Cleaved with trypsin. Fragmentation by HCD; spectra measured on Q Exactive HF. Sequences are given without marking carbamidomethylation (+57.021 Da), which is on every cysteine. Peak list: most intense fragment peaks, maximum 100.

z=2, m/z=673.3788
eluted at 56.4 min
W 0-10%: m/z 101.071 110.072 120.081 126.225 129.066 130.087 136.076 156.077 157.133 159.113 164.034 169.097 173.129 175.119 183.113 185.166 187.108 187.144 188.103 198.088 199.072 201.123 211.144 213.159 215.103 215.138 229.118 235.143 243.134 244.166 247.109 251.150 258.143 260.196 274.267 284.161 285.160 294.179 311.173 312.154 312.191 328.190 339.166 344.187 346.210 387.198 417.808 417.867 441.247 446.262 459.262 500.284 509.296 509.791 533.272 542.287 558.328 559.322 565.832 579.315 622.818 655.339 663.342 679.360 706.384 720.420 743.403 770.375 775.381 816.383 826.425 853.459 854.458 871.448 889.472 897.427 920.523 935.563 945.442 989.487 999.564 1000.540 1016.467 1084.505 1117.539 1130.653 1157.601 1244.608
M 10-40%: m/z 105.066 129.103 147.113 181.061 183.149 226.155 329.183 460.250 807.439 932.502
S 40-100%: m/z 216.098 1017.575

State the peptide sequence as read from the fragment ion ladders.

The uncharged mass of the precursor at m/z 673.3788 (2+) is 1344.743 Da.

y series (read from the C-terminus; start 19.018, water plus a proton):
y1 147.113: +128.095 = K
y3 346.210: +199.097 = a gap that could be A + Q
y4 460.250: +114.040 = N
y5 559.322: +99.072 = V
y6 706.384: +147.062 = F
y7 807.439: +101.055 = T
y8 920.523: +113.084 = L/I
y9 1017.575: +97.052 = P
y10 1130.653: +113.078 = L/I
Step from the final y ion to the whole peptide (MH+): 215.10 = a gap that could be N + T, or Q + S

b ions: N-terminus first, starting mass one proton (1.007):
b2 216.098: +215.091 = a gap that could be N + T, or Q + S
b3 329.183: +113.085 = L/I
b 1000.540: +671.357 = an open gap
The whole peptide (MH+ - H2O) lies 327.20 above the last b ion, matching an open gap

So far the sequence reads {215.091}LPLTFVN{199.097}K, with masses in place of the unread parts. L stands for leucine or isoleucine, which have the same mass.

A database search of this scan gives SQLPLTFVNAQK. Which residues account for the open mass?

The gap of 215.091 is SQ, calculated 215.091.
The gap of 199.097 is AQ, calculated 199.096.
Peptide mass: 1344.740 Da (calculated).

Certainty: confident
Fragment annotation:
mz,ion
147.113,y1
346.210,y3
460.250,y4
559.322,y5
706.384,y6
807.439,y7
920.523,y8
1017.575,y9
509.296,y9^2
1130.653,y10
565.832,y10^2
216.098,b2
329.183,b3
1000.540,b9
129.103,y1-H2O
130.087,y1-NH3
258.143,y2-NH3
542.287,y5-NH3
999.564,y9-H2O
500.284,y9-H2O^2
198.088,b2-H2O
199.072,b2-NH3
311.173,b3-H2O
312.154,b3-NH3
188.103,a2
183.149,int LP-CO
187.144,int LT-CO
211.144,int LP
215.138,int LT
312.191,int PLT
459.262,int PLTF
558.328,int PLTFV
101.071,imm(Q)
120.081,imm(F)